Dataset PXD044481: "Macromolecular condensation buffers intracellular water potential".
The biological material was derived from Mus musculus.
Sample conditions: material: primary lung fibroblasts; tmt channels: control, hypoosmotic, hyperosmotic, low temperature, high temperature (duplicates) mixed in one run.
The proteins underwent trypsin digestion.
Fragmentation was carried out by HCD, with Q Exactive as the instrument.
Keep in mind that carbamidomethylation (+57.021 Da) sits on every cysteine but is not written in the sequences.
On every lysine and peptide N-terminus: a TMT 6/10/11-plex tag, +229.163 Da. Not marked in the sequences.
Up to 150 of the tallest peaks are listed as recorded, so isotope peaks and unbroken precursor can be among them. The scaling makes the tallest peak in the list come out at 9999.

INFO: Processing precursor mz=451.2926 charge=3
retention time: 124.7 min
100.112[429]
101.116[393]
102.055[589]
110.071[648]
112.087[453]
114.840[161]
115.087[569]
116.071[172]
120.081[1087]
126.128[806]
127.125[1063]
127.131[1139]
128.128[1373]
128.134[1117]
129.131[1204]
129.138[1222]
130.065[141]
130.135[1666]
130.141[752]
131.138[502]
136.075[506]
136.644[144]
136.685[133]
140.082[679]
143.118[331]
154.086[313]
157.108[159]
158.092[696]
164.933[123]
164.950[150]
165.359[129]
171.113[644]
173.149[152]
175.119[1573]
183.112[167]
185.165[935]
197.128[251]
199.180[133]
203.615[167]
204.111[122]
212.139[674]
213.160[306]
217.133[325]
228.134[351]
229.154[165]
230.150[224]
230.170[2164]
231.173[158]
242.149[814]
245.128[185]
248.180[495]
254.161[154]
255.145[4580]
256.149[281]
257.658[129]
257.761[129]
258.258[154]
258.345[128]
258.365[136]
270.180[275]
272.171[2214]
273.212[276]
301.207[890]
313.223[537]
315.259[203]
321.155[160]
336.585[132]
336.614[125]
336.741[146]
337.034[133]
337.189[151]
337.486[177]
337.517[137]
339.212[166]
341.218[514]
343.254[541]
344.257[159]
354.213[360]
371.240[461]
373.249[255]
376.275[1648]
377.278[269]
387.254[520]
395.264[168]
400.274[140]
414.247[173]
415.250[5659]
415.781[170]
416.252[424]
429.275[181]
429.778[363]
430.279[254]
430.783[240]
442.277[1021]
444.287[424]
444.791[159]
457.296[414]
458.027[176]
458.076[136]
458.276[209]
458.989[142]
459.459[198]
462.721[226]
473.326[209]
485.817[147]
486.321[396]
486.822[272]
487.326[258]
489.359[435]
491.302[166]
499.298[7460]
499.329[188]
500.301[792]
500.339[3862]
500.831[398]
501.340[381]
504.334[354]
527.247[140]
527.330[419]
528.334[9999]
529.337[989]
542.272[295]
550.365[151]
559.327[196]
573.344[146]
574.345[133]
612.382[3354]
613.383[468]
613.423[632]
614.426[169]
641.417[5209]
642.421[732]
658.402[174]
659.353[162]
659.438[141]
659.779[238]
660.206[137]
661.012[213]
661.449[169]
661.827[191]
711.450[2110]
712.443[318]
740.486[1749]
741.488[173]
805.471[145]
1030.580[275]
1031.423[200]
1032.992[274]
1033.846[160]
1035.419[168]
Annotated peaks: 175.119 (y1), 272.171 (y2), 371.240 (y3), 442.277 (y4), 499.298 (y5), 612.382 (y6), 711.450 (y7), 301.207 (b1), 415.250 (b2), 528.334 (b3), 641.417 (b4), 740.486 (b5), 157.108 (y1-18), 158.092 (y1-17), 254.161 (y2-18), 255.145 (y2-17), 354.213 (y3-17), 273.212 (a1), 387.254 (a2), 500.339 (a3), 613.423 (a4), 143.118 (internal LG-28), 171.113 (internal LG), 185.165 (internal IV-28), 197.128 (internal VP), 213.160 (internal IV), 228.134 (internal NL), 242.149 (internal LGA), 270.180 (internal VLG), 341.218 (internal NLI), 112.087 (immonium R-17), 230.170 (intact tag), 126.128 (reporter ion), 127.125 (reporter ion), 127.131 (reporter ion), 128.128 (reporter ion), 128.134 (reporter ion), 129.131 (reporter ion), 129.138 (reporter ion), 130.135 (reporter ion), 130.141 (reporter ion), 131.138 (reporter ion), 231.173 (intact tag iso1), 256.149 (y2-17 iso1), 416.252 (b2 iso1), 500.301 (y5 iso1), 501.340 (a3 iso1), 529.337 (b3 iso1), 613.383 (y6 iso1), 614.426 (a4 iso1), 642.421 (b4 iso1), 741.488 (b5 iso1)
Hits:
  ANLIVLGAVPR | 99%
PTMs: only the fixed ones; Molecular formula: C59[13C]4H111N16[15N]O15; Share of listed intensity explained: 74%; Backbone bonds with an ion: 10 of 10; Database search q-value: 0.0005; Protein: Armadillo repeat-containing protein 8 (Armc8, Q9DBR3); Position in protein: 55-65; Stretches of unproven order: none